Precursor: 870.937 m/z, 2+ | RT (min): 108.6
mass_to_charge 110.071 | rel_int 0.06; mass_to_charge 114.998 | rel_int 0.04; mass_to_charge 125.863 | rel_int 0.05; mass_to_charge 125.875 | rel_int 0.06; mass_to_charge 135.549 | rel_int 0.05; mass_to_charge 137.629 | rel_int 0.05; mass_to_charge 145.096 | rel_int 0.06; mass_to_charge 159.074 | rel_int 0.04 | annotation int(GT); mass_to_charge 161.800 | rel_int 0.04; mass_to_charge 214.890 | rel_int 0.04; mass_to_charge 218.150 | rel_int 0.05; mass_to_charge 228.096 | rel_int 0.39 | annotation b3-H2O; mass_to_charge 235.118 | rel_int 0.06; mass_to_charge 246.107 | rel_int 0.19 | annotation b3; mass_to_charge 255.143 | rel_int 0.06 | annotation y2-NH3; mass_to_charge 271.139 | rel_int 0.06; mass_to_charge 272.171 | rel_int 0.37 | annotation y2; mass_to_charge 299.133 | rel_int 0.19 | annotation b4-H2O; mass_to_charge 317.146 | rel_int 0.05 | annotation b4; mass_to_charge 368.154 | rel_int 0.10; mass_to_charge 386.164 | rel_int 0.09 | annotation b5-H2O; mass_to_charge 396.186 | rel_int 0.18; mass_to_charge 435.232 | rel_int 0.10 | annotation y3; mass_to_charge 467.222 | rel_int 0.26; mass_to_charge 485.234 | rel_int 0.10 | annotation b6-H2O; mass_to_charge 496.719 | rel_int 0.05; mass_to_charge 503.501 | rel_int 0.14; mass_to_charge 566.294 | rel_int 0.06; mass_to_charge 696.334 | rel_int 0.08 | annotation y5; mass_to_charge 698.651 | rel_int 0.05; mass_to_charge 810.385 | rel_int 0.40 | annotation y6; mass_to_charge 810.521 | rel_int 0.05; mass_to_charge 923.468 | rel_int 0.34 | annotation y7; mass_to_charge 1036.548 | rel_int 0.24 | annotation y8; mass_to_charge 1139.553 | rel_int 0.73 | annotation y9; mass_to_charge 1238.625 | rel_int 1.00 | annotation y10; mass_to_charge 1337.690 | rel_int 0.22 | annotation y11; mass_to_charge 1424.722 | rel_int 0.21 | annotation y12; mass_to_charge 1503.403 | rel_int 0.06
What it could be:
1. SGTASVVCLLNNFYPR	0.99
Modifications: none

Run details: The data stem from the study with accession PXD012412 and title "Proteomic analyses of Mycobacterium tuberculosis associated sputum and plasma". The study covers Mycobacterium tuberculosis and Homo sapiens. Proteins were cut into peptides with trypsin. These are HCD spectra acquired on Q Exactive.